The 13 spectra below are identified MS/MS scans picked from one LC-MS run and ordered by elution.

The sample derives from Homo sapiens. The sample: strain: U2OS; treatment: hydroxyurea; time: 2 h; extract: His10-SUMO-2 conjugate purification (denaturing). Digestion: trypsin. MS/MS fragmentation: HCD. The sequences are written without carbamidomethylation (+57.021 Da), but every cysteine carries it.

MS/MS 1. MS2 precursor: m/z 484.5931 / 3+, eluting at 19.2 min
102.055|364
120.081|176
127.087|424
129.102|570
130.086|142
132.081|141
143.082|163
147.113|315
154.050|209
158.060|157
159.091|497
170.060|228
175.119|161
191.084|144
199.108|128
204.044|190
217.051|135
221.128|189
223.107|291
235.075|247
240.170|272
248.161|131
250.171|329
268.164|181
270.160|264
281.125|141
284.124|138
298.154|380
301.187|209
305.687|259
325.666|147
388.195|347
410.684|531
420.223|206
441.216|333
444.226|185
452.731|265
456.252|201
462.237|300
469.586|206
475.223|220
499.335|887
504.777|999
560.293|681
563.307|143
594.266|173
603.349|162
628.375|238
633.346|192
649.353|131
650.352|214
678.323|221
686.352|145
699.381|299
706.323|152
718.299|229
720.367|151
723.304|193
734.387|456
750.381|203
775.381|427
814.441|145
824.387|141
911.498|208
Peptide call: WKEPPGEEPVRK, 99%
Modifications: none
Source protein: Spindlin interactor and repressor of chromatin-binding protein (SPINDOC, Q9BUA3)
Assignments: 102.055: immonium E; 129.102: y1-H2O; 130.086: y1-NH3; 147.113: y1; 159.091: immonium W; 250.171: y4++; 284.124: int PGE; 298.154: b2-NH3; 305.687: y5-H2O++; 444.226: b3; 456.252: y8++; 499.335: y4; 504.777: y9++; 560.293: y10-H2O++; 628.375: y5; 633.346: y11++; 678.323: b6-NH3; 814.441: y7; 824.387: b7; 911.498: y8

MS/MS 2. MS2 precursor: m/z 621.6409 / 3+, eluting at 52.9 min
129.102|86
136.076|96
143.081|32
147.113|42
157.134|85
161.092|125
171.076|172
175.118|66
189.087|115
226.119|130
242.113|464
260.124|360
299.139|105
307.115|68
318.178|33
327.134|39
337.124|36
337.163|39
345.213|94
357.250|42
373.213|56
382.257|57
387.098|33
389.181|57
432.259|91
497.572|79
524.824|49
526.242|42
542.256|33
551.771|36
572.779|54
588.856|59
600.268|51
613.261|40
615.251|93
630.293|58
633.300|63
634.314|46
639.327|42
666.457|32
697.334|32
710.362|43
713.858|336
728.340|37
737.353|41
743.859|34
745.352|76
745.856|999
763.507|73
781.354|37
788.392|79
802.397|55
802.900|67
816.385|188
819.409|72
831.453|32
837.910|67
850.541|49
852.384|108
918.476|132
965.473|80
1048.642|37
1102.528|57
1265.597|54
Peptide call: TSAIPQYHLAM(+15.99)SDGSIR, 99%
Modifications: oxidation on M11
Source protein: Zinc finger MYM-type protein 4 (ZMYM4, Q5VZL5)
Assignments: 136.076: immonium Y; 161.092: a2; 171.076: b2-H2O; 175.118: y1; 189.087: b2; 226.119: int PQ; 242.113: b3-H2O; 260.124: b3; 345.213: a4; 373.213: b4; 389.181: int PQY; 432.259: y4; 526.242: int PQYH; 551.771: y10++; 633.300: y11++; 634.314: y6; 639.327: int PQYHL; 697.334: y12++; 710.362: int PQYHLA; 713.858: y13-CH4SO++; 737.353: y13-NH3++; 745.856: y13++; 781.354: y7; 788.392: y8-CH4SO; 802.397: y14++; 802.900: y14++ 13C; 837.910: y15++; 852.384: y8; 965.473: y9; 1102.528: y10; 1265.597: y11

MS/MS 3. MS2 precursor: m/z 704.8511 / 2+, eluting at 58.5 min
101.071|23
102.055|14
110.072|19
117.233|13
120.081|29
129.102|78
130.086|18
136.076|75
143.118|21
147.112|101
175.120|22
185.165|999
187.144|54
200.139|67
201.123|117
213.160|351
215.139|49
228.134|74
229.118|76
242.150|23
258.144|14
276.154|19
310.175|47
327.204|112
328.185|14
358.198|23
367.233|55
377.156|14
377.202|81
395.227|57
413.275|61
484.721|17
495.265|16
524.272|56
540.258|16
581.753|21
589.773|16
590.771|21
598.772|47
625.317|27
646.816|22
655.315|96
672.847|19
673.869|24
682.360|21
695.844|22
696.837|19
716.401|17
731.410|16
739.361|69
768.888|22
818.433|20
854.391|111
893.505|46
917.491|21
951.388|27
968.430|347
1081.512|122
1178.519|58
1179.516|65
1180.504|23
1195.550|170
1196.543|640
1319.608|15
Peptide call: VIN(+0.98)LNDNTFTEK, 99%
Modifications: deamidation on N3
Source protein: Ran GTPase-activating protein 1 (RANGAP1, P46060)
Assignments: 102.055: immonium E; 120.081: immonium F; 129.102: y1-H2O; 130.086: y1-NH3; 147.112: y1; 185.165: a2; 200.139: int LN-CO; 201.123: int IN(+0.98)-CO; 213.160: b2; 228.134: int LN; 229.118: int IN(+0.98); 258.144: y2-H2O; 276.154: y2; 310.175: b3-H2O; 328.185: b3; 377.202: y3; 484.721: y8++; 524.272: y4; 589.773: y10-H2O++; 598.772: y10++; 625.317: y5; 655.315: y11++; 695.844: parent-H2O++; 739.361: y6; 854.391: y7; 968.430: y8; 1081.512: y9; 1178.519: y10-H2O; 1179.516: y10-NH3; 1196.543: y10

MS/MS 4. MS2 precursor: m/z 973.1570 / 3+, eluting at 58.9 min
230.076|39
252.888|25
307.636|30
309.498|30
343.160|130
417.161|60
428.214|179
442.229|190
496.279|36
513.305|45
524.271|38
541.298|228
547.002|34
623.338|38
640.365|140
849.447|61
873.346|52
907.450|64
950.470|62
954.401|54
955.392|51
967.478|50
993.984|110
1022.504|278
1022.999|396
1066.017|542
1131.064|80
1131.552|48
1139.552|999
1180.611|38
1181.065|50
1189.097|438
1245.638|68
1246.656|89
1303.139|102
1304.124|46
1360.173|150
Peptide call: VVNDLVFSGSSDQSVHAHNIHTGELVR, 90%
Modifications: none
Source protein: Zinc finger protein 106 (ZNF106, Q9H2Y7)
Assignments: 230.076: int ND; 343.160: int NDL; 428.214: b4; 442.229: int VNDL; 513.305: a5; 524.271: b5-NH3; 541.298: b5; 623.338: b6-NH3; 640.365: b6; 849.447: y15++; 950.470: y17++; 967.478: parent-NH3+++; 993.984: y18++; 1022.504: y19++; 1022.999: y19++ 13C; 1066.017: y20++; 1139.552: y21++; 1189.097: y22++; 1245.638: y23++; 1246.656: y11; 1303.139: y24++; 1360.173: y25++

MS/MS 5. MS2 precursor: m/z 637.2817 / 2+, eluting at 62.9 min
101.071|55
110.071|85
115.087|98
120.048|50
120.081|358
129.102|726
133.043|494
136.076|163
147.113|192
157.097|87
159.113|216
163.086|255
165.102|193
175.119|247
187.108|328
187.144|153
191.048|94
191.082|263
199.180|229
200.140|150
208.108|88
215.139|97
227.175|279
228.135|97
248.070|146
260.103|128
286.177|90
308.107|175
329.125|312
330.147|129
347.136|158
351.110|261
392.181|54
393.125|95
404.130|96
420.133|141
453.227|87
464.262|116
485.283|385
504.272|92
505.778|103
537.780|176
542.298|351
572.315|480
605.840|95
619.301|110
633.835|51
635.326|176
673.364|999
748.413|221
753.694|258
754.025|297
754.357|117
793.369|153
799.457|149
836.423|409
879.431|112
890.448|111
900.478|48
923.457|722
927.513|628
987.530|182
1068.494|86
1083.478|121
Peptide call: (+43.01)-FCSYTSPNVR, 90%
Modifications: carbamylation on the N-terminus
Source protein: Zinc finger protein 462 (ZNF462, Q96JM2)
Assignments: 120.081: immonium F; 133.043: immonium C(cam); 136.076: immonium Y; 163.086: a1; 175.119: y1; 191.082: b1; 351.110: b2; 420.133: b3-H2O; 453.227: y8-H2O++; 485.283: y4; 572.315: y5; 673.364: y6; 836.423: y7; 923.457: y8; 1083.478: y9

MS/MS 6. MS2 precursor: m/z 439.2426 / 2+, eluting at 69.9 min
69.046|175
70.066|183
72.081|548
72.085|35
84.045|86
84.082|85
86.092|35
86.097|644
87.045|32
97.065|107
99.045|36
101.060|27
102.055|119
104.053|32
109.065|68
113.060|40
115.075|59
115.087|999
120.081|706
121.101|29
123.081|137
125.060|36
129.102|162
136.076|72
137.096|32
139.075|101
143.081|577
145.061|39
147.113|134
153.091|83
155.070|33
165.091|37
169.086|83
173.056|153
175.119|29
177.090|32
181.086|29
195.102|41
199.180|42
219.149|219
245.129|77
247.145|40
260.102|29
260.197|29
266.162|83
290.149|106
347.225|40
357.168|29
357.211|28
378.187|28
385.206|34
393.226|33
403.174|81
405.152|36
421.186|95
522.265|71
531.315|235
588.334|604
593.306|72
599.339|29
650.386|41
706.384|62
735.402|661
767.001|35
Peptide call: (+43.01)-VFGPSSLK, 98%
Modifications: carbamylation on the N-terminus
Source protein: Zinc finger protein Rlf (RLF, Q13129)
Assignments: 70.066: immonium P; 72.081: immonium V; 84.082: immonium K-NH3; 86.097: immonium L/I; 115.087: a1; 120.081: immonium F; 129.102: y1-H2O; 143.081: b1; 147.113: y1; 260.197: y2; 266.162: y5++; 290.149: b2; 347.225: y3; 385.206: int PSSL; 531.315: y5; 588.334: y6; 735.402: y7

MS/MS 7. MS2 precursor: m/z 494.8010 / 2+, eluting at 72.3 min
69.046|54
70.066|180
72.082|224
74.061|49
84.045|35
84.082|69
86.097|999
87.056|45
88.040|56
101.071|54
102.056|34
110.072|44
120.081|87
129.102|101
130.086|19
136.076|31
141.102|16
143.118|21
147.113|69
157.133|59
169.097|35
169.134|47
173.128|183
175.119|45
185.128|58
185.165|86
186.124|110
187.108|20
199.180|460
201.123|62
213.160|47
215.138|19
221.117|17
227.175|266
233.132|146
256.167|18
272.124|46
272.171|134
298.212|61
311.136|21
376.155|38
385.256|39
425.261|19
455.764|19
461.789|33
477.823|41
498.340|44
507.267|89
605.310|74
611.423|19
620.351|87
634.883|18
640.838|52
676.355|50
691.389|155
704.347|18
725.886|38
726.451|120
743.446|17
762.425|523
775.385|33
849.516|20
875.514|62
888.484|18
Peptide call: LLAAINAFR, 99%
Modifications: none
Source protein: Intermediate conductance calcium-activated potassium channel protein 4 (KCNN4, O15554)
Assignments: 86.097: immonium L/I; 87.056: immonium N; 120.081: immonium F; 157.133: int LA-CO; 175.119: y1; 185.128: int LA; 199.180: a2; 227.175: b2; 256.167: int LAA; 298.212: b3; 507.267: y4; 620.351: y5; 691.389: y6; 762.425: y7; 875.514: y8

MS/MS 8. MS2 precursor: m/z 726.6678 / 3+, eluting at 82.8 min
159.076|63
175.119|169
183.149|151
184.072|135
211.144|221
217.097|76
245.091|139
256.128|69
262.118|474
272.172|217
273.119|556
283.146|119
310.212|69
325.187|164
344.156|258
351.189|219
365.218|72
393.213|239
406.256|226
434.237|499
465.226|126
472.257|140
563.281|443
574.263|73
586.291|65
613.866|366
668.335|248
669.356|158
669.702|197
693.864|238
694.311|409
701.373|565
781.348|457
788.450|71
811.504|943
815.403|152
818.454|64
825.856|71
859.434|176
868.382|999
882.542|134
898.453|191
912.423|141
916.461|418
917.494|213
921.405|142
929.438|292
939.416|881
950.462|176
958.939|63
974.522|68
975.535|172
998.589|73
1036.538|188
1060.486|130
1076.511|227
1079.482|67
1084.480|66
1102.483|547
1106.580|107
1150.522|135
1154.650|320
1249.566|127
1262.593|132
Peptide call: FNPLNTNQFYASSMEGTTR, 99%
Modifications: none
Source protein: DNA damage-binding protein 2 (DDB2, Q92466)
Assignments: 159.076: int AS; 175.119: y1; 183.149: int PL-CO; 211.144: int PL; 245.091: b2-NH3; 262.118: b2; 325.187: int NPL; 344.156: int TNQ; 434.237: y4; 472.257: b4; 563.281: y5; 586.291: b5; 668.335: int PLNTNQ; 694.311: y6; 781.348: y7; 868.382: y8; 912.423: b8-NH3; 921.405: y9-H2O; 929.438: b8; 939.416: y9; 958.939: y17++; 1076.511: b9; 1084.480: y10-H2O; 1102.483: y10; 1249.566: y11

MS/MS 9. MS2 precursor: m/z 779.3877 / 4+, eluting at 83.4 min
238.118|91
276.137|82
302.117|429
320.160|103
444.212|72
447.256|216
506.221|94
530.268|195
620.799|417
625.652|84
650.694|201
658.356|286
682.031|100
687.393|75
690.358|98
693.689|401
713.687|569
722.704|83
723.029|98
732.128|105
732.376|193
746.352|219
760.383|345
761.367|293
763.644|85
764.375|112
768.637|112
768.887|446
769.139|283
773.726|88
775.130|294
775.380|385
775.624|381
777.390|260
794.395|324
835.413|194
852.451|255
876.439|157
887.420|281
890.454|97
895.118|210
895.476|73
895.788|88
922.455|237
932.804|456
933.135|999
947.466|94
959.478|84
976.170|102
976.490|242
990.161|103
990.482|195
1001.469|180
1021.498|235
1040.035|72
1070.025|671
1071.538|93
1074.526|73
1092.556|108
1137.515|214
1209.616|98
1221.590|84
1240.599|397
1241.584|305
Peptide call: (+43.01)-M(+15.99)KPGFEVKPPELDPLHPAANPMEHFAR, 90%
Modifications: carbamylation on the N-terminus and oxidation on M1
Source protein: Arginine-glutamic acid dipeptide repeats protein (RERE, Q9P2R6)
Assignments: 302.117: b2-NH3; 444.212: y7++; 620.799: y11++; 625.652: b16+++; 658.356: int PGFEVK; 713.687: y19+++; 764.375: b13++; 775.130: parent-NH3++++; 775.380: parent-NH3++++ 13C; 775.624: parent-NH3++++ 13C2; 794.395: y14++; 887.420: y7; 932.804: y25+++; 933.135: y25+++ 13C; 976.490: b8; 1001.469: y8; 1021.498: y18++; 1070.025: y19++; 1240.599: y11

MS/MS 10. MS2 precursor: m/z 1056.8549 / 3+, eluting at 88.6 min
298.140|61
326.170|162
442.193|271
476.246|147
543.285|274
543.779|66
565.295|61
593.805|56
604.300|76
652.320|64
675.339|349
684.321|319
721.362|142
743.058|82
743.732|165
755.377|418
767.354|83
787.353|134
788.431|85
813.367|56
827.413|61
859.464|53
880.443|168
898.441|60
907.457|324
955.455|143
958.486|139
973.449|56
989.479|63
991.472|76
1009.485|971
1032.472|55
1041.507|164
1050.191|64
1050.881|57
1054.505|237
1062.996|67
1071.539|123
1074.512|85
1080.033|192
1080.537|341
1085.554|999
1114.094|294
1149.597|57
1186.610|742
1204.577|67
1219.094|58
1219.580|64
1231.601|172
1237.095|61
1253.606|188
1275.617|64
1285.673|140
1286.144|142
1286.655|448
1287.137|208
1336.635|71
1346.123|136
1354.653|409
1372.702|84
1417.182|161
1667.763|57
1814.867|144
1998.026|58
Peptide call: PVEPAASDLEPFTPTDQSVTPEAIAQGGQSK at M+1, 90%
Modifications: none
Source protein: Mediator of DNA damage checkpoint protein 1 (MDC1, Q14676)
Assignments: 298.140: int EPA; 326.170: b3; 442.193: int PTDQ; 476.246: y5; 543.285: y11++; 565.295: b6; 593.805: y12++; 604.300: y6; 652.320: b7; 675.339: y7; 767.354: b8; 788.431: y8; 859.464: y9; 880.443: b9; 898.441: y18-H2O++; 907.457: y18++; 991.472: b10-H2O; 1009.485: b10; 1080.033: y21++; 1080.537: y21++ 13C; 1085.554: y11; 1186.610: y12; 1253.606: b12; 1285.673: y13; 1336.635: b13-H2O; 1354.653: b13; 1372.702: y14; 1667.763: b16

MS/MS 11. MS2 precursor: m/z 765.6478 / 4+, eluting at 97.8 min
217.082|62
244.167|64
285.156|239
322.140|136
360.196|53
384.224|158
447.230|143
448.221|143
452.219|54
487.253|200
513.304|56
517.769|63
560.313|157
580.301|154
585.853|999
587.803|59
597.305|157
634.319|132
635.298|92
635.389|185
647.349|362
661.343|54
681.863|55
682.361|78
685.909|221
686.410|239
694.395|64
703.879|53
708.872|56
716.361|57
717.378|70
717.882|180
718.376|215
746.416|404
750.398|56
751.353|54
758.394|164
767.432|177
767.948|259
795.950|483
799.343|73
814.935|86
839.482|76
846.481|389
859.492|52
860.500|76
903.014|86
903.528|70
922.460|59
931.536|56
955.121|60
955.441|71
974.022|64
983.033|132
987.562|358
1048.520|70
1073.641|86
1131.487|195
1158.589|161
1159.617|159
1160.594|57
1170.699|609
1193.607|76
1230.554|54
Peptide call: GSTQLFCSTLCLTGYTVPPARPPPPLTK, 90%
Modifications: only the fixed ones
Source protein: Zinc finger MYM-type protein 4 (ZMYM4, Q5VZL5)
Assignments: 322.140: int TGY; 487.253: b5; 585.853: y11++; 634.319: b6; 635.389: y12++; 685.909: y13++; 686.410: y13++ 13C; 767.432: y14++; 795.950: y15++; 846.481: y16++; 903.014: y17++; 974.022: y18-H2O++; 983.033: y18++; 1073.641: y10; 1170.699: y11

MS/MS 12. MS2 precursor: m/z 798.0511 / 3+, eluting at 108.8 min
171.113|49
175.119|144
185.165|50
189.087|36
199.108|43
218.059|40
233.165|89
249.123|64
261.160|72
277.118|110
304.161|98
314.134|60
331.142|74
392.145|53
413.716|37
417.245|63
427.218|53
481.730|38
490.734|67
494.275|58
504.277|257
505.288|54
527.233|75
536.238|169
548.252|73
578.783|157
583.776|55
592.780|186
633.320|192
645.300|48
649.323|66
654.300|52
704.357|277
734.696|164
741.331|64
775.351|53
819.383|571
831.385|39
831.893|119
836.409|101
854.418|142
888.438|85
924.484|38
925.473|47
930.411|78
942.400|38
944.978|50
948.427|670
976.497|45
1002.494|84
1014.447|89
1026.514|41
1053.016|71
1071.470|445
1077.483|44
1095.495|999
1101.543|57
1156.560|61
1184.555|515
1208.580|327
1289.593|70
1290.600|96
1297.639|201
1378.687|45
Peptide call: TAAHICSICGLLFEDAESLER, 99%
Modifications: only the fixed ones
Source protein: Zinc finger protein 646 (ZNF646, O15015)
Assignments: 171.113: int GL; 175.119: y1; 218.059: int CG; 233.165: int LF-CO; 249.123: int FE-CO; 261.160: int LF; 277.118: int FE; 304.161: y2; 331.142: int ICG; 392.145: int FED; 417.245: y3; 494.275: b5; 504.277: y4; 527.233: b10-H2O++; 536.238: b10++; 548.252: y9++; 583.776: b11-H2O++; 592.780: b11++; 633.320: y5; 649.323: b12++; 654.300: b6; 704.357: y6; 741.331: b7; 819.383: y7; 836.409: b8-H2O; 854.418: b8; 930.411: y8-H2O; 948.427: y8; 1014.447: b9; 1071.470: b10; 1077.483: y9-H2O; 1095.495: y9; 1156.560: a11; 1184.555: b11; 1208.580: y10; 1297.639: b12; 1378.687: y12

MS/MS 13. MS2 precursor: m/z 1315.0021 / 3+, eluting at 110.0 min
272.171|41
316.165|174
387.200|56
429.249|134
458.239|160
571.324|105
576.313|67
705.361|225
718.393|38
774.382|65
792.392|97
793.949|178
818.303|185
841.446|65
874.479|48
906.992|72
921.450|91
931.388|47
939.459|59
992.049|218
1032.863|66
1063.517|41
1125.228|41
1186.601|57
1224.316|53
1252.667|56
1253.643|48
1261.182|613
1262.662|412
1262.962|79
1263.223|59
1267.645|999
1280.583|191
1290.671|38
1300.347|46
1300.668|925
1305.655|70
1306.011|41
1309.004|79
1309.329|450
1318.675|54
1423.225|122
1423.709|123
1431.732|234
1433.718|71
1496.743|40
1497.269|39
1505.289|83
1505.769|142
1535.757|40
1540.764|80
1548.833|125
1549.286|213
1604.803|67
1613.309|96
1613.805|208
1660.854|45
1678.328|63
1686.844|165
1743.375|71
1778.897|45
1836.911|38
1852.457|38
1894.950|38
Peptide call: (+43.01)-VPFALFESFPEDFYVEGLPEGVPFRRPSTFGIPR, 90%
Modifications: carbamylation on the N-terminus
Source protein: General transcription factor II-I (GTF2I, P78347)
Assignments: 272.171: y2; 316.165: int PFA; 387.200: b3; 429.249: int PFAL; 458.239: b4; 571.324: b5; 705.361: int PFALFE; 718.393: b6; 793.949: y14++; 874.479: y8; 906.992: y16++; 992.049: y18++; 1063.517: b9-H2O; 1252.667: y22-NH3++; 1261.182: y22++; 1267.645: y33+++; 1309.004: parent-H2O+++; 1309.329: parent-NH3+++; 1318.675: y23++; 1423.225: y25-NH3++; 1431.732: y25++; 1496.743: y26-NH3++; 1505.289: y26++; 1604.803: y28-NH3++; 1613.309: y28++; 1613.805: y28++ 13C; 1678.328: y29-NH3++; 1686.844: y29++; 1743.375: y30++; 1778.897: y31++; 1852.457: y32++